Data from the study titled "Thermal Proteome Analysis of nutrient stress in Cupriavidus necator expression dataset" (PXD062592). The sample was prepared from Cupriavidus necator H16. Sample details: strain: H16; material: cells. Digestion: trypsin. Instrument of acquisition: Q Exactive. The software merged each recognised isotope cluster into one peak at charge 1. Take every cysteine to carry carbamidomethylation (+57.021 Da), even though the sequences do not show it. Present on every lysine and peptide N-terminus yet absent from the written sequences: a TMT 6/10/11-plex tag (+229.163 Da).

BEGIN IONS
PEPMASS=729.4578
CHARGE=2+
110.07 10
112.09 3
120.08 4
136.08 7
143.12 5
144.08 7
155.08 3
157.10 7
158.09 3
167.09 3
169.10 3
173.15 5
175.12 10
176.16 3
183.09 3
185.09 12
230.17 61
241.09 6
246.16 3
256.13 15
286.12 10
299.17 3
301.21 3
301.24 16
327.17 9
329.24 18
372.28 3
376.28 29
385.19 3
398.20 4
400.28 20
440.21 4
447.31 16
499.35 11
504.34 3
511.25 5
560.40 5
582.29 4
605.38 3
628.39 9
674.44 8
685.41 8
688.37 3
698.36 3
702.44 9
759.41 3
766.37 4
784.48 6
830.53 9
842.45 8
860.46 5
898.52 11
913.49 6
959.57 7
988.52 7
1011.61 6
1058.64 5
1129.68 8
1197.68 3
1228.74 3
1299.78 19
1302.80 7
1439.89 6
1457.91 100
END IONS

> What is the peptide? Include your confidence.
VAVQ(+0.98)GVNIAK (very high)

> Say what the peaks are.
precursor 1457.91, tag ion 230.17, y1 376.28, b2 400.28, b1 329.24, y2 447.31, a1 301.24, b3 499.35, b7 898.52, b4 628.39, y6 830.53, y9 1129.68, y4 674.44, b5 685.41, y7 959.57, b6 784.48, b8 1011.61, y8 1058.64, y3 560.40, a2 372.28, int NIA 299.17

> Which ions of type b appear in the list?
b1, b2, b3, b4, b5, b6, b7 and b8.

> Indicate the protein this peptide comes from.
Large ribosomal subunit protein uL24 (rplX, Q0K630), residues 32 to 41.

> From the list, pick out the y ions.
y1, y2, y3, y4, y6, y7, y8 and y9.

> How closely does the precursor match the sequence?
-0.6 ppm, based on a calculated m/z of 729.4582.